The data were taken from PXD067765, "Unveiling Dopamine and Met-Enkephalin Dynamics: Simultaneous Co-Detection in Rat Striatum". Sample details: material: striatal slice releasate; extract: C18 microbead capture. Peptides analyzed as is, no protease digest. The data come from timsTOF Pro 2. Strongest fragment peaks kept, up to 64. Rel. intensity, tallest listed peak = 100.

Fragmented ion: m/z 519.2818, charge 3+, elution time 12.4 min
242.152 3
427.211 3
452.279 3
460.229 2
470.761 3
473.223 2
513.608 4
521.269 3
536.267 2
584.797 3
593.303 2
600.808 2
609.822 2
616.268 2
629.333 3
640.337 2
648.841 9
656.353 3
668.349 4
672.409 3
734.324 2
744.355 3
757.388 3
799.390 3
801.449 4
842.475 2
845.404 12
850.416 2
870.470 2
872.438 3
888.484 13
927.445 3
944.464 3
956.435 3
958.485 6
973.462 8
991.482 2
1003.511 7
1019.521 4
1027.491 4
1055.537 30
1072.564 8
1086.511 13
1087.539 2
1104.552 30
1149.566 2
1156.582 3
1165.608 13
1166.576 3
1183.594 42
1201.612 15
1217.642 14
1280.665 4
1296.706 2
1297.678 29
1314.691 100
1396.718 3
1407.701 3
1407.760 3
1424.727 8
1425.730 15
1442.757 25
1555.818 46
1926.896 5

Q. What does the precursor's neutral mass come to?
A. By the relation M = (m/z − 1.00728) × 3, M is 1554.824 Da.

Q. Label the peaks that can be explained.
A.
  1314.691 y11
  1555.818 parent
  1104.552 y9
  1297.678 y11-NH3
  1442.757 y12
  1425.730 y12-NH3
  1217.642 y10
  888.484 y7
  648.841 b11++
  1424.727 b12
  1003.511 y8
  668.349 b6
  513.608 parent-NH3+++
  801.449 y6
  427.211 internal PLTD
  1407.701 b12-NH3
  584.797 b10++
  452.279 b4
  242.152 b2
  672.409 y5
  600.808 y10-NH3++
  640.337 b11-NH3++
  1296.706 b11
  1087.539 y9-NH3
  870.470 y7-H2O

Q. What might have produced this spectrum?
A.
1) (ac)-AKPLTDSERQKQI (confidence 99%)

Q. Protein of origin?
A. Glycogen phosphorylase, brain form (Pygb, P53534), residues 2 to 14.